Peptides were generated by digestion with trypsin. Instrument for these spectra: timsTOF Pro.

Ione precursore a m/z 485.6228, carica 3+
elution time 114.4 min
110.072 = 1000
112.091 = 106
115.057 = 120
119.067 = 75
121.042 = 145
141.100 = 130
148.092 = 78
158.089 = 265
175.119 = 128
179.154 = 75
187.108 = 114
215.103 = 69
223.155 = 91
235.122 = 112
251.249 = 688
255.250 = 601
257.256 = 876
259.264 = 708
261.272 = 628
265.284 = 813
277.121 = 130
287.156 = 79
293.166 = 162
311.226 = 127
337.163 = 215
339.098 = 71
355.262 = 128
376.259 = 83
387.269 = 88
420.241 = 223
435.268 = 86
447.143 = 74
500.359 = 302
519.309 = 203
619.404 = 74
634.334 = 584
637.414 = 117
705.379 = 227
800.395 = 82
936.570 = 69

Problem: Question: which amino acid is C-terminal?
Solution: R = arginine.

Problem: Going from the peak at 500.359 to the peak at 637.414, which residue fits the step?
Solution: Observed 137.055, residue mass 137.059, matched to histidine (H).

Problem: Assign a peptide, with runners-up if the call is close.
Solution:
1. (tmtpro)-DVDALHLVLR	0.99

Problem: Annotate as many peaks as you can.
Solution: H immonium at 110.072 | y1 at 175.119 | y3 at 387.269 | b1 at 420.241 | internal ALHL at 435.268 | y4 at 500.359 | b2 at 519.309 | b3 at 634.334 | y5 at 637.414 | b4 at 705.379 | y8 at 936.570

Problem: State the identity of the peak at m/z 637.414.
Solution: m/z 637.414 is assigned as y5, that is, the last 5 residues (HLVLR), charge 1+.

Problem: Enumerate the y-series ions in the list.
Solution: y1, y3, y4, y5 and y8.

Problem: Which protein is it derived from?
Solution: Sialidase-2 (Neu3, B8Y441), residues 50 to 59 (other genes whose proteins hold it: 3).